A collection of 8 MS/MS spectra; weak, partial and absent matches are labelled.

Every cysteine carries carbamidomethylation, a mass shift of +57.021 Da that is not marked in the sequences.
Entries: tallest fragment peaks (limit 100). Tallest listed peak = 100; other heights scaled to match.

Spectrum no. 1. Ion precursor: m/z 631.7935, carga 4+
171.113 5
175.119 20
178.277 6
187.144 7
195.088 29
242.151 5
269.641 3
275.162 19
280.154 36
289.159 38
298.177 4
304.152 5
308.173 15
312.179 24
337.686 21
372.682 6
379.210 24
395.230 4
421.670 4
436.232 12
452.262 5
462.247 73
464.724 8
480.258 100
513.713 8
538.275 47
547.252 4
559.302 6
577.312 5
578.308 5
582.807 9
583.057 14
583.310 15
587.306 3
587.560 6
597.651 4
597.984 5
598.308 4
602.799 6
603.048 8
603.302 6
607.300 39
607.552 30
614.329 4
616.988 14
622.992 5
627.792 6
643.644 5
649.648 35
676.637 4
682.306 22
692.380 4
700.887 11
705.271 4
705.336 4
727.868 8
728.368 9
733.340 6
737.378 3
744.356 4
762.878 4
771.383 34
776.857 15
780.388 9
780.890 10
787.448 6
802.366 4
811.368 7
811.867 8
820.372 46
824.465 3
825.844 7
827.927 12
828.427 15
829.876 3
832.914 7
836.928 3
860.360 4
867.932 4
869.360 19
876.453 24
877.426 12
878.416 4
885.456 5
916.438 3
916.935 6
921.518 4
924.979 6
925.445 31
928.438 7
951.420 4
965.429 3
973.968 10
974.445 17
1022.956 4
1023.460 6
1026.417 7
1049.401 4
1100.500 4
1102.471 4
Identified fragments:
y1 +R: 175.119
y2 +H: 312.179
y4 +PE: 538.275
y4²⁺: 269.641
y5 +S(+79.97): 705.271
y6²⁺ +H: 421.670
y8 +PS: 1026.417
y8²⁺: 513.713
y13²⁺: 825.844
y14²⁺ +S: 869.360
y17²⁺ +PPL: 1022.956
y17³⁺: 682.306
b2 +HG: 195.088
b3 +L: 308.173
b4 +A: 379.210
b5 +T: 480.258
b6 +P: 577.312
b6²⁺: 289.159
b7²⁺ +P: 337.686
b8 +L: 787.448
b17³⁺: 607.300
y5-H3PO4²⁺: 304.152
y6-H3PO4: 744.356
y6-H3PO4²⁺: 372.682
y8-H3PO4: 928.438
y8-H3PO4²⁺: 464.724
y12-H3PO4²⁺: 733.340
y13-H3PO4²⁺: 776.857
y14-H3PO4²⁺: 820.372
y14-H2O²⁺: 860.360
y16-H3PO4²⁺: 925.445
y16-H2O²⁺: 965.429
y17-H3PO4²⁺: 973.968
b5-H2O: 462.247
b6-H2O: 559.302
b6-H2O²⁺: 280.154
b14-H3PO4²⁺: 700.887
b16-H2O²⁺: 832.914
a5: 452.262
int(GL): 171.113
int(GLA): 242.151
int(PLS): 298.177
int(PPLS): 395.230
int(PPLSST): 583.310
y17²⁺ 13C: 1023.460
Candidate peptides:
1) HGLATPPLSSTLRS(+79.97)PSHS(+79.97)PEHR, 90%
2) HGLATPPLSST(+79.97)LRSPSHS(+79.97)PEHR, 10%
Theoretical neutral mass: 2523.1421 Da
Observed mass: 2523.145 Da

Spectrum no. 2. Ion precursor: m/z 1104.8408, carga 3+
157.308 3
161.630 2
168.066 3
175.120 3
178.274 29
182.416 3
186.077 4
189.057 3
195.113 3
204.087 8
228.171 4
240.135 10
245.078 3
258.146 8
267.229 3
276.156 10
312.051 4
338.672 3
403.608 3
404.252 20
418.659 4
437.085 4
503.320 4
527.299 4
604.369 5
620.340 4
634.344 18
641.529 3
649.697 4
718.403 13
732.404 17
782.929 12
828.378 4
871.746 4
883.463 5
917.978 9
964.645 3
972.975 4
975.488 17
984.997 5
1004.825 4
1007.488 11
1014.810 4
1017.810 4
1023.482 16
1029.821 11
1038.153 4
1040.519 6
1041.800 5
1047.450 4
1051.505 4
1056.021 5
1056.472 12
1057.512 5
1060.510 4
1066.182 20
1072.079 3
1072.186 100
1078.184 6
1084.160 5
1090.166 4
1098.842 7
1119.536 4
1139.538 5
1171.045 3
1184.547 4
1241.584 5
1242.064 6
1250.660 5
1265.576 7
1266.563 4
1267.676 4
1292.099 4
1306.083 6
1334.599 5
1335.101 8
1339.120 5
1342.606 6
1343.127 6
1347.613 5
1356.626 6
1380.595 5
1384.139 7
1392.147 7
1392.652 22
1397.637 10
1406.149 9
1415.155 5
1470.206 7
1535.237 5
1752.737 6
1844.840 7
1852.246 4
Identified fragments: nothing assigned
Candidate peptides: no peptide assigned
Observed mass: 3311.501 Da

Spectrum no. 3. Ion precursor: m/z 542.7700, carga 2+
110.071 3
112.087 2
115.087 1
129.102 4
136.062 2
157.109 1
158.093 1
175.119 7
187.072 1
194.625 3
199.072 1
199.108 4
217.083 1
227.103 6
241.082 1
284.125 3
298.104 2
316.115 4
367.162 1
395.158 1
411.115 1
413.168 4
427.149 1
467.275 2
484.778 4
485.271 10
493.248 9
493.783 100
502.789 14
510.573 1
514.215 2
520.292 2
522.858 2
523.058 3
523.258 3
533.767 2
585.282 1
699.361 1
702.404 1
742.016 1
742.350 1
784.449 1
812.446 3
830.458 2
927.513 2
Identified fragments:
y1 +R: 175.119
y4 +MTL: 520.292
y1-H2O: 157.109
y1-NH3: 158.093
y6-H3PO4: 702.404
y7-H3PO4: 830.458
b4-H3PO4: 467.275
b6-H3PO4: 699.361
b7-H3PO4: 812.446
precursor-H3PO4²⁺: 493.783
precursor-H2O²⁺: 533.767
imm R-NH3: 112.087
Candidate peptides:
1) RQLS(+79.97)MTLR, 95%
2) RQLSMT(+79.97)LR, 5%
Theoretical neutral mass: 1083.5260 Da
Observed mass: 1083.525 Da

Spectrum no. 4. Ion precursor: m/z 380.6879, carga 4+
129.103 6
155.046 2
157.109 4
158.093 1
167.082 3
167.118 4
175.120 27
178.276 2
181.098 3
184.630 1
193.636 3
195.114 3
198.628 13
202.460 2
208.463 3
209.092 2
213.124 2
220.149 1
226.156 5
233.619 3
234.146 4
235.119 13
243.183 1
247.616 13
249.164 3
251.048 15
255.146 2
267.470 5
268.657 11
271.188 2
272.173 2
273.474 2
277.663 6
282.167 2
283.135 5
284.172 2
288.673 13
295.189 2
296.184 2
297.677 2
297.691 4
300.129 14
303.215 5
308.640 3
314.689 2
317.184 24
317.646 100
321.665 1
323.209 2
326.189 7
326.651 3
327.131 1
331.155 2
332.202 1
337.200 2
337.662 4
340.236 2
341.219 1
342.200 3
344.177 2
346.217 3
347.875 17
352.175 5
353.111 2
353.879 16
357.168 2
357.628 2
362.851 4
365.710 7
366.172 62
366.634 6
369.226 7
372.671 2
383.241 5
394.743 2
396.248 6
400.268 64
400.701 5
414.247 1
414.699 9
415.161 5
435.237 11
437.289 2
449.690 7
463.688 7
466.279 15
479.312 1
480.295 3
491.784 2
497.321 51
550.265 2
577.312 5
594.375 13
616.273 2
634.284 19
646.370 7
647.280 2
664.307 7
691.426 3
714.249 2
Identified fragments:
y1 +R: 175.120
y2 +K: 303.215
y3 +P: 400.268
y4 +P: 497.321
y4²⁺: 249.164
y5 +P: 594.375
y5²⁺: 297.691
y6 +P: 691.426
y6²⁺: 346.217
y7²⁺ +P: 394.743
b2²⁺ +RR: 157.109
b3²⁺ +T(+79.97): 247.616
b4²⁺ +A: 283.135
b5²⁺ +S(+79.97): 366.634
b6²⁺ +P: 415.161
b7²⁺ +P: 463.688
y1-NH3: 158.093
y3-NH3: 383.241
y4-H2O: 479.312
y4-NH3: 480.295
b2-NH3: 296.184
b3-H3PO4: 396.248
b3-H3PO4²⁺: 198.628
b4-H3PO4²⁺: 234.146
b5-H3PO4: 634.284
b5-H2O: 714.249
b5-H3PO4²⁺: 317.646
b5-H2O²⁺: 357.628
b6-H3PO4²⁺: 366.172
b7-H3PO4²⁺: 414.699
b11-H2O²⁺: 664.307
int(PP-CO): 167.118
int(PP): 195.114
int(PK): 226.156
int(PPK): 323.209
Candidate peptides:
1) RRT(+79.97)AS(+79.97)PPPPPKR, 99%
Theoretical neutral mass: 1518.7222 Da
Observed mass: 1518.722 Da

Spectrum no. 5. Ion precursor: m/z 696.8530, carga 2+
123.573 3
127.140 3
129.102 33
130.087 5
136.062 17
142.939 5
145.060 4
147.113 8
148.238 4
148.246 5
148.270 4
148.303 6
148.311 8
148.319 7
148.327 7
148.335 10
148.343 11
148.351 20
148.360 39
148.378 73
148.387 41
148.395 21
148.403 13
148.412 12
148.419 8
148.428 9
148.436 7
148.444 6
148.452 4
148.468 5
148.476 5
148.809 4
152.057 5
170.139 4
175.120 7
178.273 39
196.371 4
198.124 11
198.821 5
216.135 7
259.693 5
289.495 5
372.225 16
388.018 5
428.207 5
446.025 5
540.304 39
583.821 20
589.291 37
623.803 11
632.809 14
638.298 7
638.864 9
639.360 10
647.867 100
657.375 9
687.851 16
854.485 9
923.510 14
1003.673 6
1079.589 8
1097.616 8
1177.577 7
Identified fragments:
y1 +K: 147.113
y3 +PQ: 372.225
y10: 1177.577
y10²⁺: 589.291
y11²⁺ +S: 632.809
b2 +KS: 216.135
b8: 854.485
b11²⁺ +S(+79.97)PQ: 623.803
y1-H2O: 129.102
y1-NH3: 130.087
y10-H3PO4: 1079.589
y11-H3PO4²⁺: 583.821
b2-H2O: 198.124
b9-H3PO4: 923.510
precursor-H3PO4²⁺: 647.867
precursor-H2O²⁺: 687.851
int(PQVTRG): 639.360
Candidate peptides:
1) KSPQVTRGS(+79.97)PQK, 50%
2) KSPQVT(+79.97)RGSPQK, 45%
Observed mass: 1391.691 Da

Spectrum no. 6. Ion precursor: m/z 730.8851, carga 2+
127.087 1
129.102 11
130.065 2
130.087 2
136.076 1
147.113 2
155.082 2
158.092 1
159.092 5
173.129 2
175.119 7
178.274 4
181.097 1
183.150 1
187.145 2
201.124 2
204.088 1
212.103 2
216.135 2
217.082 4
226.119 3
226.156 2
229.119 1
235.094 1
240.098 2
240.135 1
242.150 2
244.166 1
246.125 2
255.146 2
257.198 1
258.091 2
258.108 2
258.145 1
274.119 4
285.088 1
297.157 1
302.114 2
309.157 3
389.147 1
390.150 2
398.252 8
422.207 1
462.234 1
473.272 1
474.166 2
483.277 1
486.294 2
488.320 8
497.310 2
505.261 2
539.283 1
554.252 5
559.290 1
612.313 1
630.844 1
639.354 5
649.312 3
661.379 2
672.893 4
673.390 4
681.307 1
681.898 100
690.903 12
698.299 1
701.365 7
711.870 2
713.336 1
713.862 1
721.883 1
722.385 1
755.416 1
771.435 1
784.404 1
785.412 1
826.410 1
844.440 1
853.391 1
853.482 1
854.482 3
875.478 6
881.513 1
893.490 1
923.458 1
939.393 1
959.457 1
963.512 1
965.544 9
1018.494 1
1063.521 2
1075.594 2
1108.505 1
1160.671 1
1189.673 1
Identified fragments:
y1 +R: 175.119
y4 +SII: 488.320
y9: 1063.521
b2 +LQ: 242.150
b3 +R: 398.252
y1-NH3: 158.092
y7-H3PO4: 771.435
y9-H3PO4: 965.544
y9-H3PO4²⁺: 483.277
b6-H3PO4: 661.379
b8-H3PO4: 875.478
b10-H3PO4: 1075.594
precursor-H3PO4²⁺: 681.898
precursor-H2O²⁺: 721.883
int(SI-CO): 173.129
int(SI): 201.124
precursor-H2O²⁺ 13C: 722.385
Candidate peptides:
1) LQRPPS(+79.97)VDSIIR, 98%
Theoretical neutral mass: 1459.7548 Da
Observed mass: 1459.756 Da

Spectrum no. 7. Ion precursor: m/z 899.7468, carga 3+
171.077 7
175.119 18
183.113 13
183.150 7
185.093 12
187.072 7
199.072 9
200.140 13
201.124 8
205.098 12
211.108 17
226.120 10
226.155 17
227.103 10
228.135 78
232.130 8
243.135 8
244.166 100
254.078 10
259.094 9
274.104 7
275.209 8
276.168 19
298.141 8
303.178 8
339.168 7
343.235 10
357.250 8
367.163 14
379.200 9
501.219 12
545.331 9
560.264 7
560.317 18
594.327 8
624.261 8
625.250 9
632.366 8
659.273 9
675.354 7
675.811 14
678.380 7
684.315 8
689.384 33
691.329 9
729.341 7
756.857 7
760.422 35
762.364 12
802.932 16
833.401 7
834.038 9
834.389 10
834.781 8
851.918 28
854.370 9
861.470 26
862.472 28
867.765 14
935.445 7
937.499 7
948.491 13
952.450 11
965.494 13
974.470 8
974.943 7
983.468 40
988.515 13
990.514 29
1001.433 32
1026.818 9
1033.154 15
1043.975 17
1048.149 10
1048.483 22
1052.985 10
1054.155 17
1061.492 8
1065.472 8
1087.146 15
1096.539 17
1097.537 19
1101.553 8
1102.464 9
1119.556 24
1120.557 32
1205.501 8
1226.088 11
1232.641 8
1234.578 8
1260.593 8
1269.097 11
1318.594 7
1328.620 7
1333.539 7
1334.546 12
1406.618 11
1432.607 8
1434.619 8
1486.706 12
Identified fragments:
y2 +PK: 244.166
y3 +I: 357.250
y5 +TS: 545.331
y6 +S: 632.366
y7 +G: 689.384
y8 +A: 760.422
y9 +T: 861.470
y10 +E: 990.514
y11 +E: 1119.556
y12 +L: 1232.641
b9: 1096.539
b14²⁺: 854.370
y2-H2O: 226.155
y11-H2O: 1101.553
b5-H2O: 560.317
b11-NH3: 1333.539
b12-H3PO4²⁺: 684.315
y9 13C: 862.472
b9 13C: 1097.537
y11 13C: 1120.557
b11-NH3 13C: 1334.546
Candidate peptides:
1) KSFSKEELM(+15.99)S(+79.97)SDLEETAGSTSIPK, 40%
2) KSFSKEELM(+15.99)SS(+79.97)DLEETAGSTSIPK, 30%
3) KS(+79.97)FSKEELM(+15.99)SSDLEETAGSTSIPK, 15%
4) KSFS(+79.97)KEELM(+15.99)SSDLEETAGSTSIPK, 10%
Observed mass: 2696.219 Da

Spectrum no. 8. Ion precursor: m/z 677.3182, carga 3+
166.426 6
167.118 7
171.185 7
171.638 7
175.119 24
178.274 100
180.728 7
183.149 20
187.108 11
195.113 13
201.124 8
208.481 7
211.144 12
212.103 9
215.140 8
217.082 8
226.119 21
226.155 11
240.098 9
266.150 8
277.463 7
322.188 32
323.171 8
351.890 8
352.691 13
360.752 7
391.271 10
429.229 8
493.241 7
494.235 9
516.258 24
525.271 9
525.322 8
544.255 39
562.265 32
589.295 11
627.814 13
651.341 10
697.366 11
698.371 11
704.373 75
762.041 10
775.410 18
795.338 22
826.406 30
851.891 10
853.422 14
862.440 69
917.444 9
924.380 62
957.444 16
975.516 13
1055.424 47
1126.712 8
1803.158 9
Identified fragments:
y1 +R: 175.119
y2 +F: 322.188
y4 +GD: 494.235
y6 +PL: 704.373
y6²⁺: 352.691
y7 +A: 775.410
y8 +S: 862.440
y9 +I: 975.516
b7: 795.338
b8 +E: 924.380
b9 +M: 1055.424
b5-H3PO4: 525.271
b7-H3PO4: 697.366
b8-H3PO4: 826.406
b9-H3PO4: 957.444
int(PL-CO): 183.149
int(IS): 201.124
int(PL): 211.144
int(LT): 215.140
Candidate peptides:
1) S(+79.97)RADLTAEMISAPLGDFR, 90%
2) SRADLT(+79.97)AEMISAPLGDFR, 10%
Theoretical neutral mass: 2028.9340 Da
Observed mass: 2028.933 Da

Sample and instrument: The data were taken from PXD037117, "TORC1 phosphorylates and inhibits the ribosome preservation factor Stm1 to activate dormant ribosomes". The study covers Saccharomyces cerevisiae and Homo sapiens. The instrument in this experiment was Orbitrap Fusion Lumos.